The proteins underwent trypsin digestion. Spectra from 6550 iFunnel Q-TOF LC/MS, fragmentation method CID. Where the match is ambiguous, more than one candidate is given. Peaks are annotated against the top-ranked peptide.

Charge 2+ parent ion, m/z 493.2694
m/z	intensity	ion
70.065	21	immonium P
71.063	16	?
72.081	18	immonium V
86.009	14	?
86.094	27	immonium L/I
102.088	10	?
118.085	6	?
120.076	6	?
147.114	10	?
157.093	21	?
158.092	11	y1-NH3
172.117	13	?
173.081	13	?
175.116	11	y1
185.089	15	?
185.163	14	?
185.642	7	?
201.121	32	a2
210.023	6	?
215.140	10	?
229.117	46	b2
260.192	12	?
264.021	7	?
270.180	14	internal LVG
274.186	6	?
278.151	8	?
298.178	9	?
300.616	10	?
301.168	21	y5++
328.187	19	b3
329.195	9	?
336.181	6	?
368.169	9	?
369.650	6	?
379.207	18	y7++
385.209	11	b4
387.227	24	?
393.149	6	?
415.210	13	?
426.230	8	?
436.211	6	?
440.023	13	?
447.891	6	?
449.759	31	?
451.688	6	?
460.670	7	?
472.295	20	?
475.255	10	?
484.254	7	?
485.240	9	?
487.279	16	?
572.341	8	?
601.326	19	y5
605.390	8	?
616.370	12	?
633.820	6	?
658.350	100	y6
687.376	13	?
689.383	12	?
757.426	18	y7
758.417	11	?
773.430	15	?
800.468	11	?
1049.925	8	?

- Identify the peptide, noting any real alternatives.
  DLVGPELSR
Confidence: fairly confident, 95%
Next best: none

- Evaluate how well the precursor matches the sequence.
  The computed m/z is 493.2693; the error is therefore +0.2 ppm.

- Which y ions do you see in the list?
  y1, y5, y6 and y7.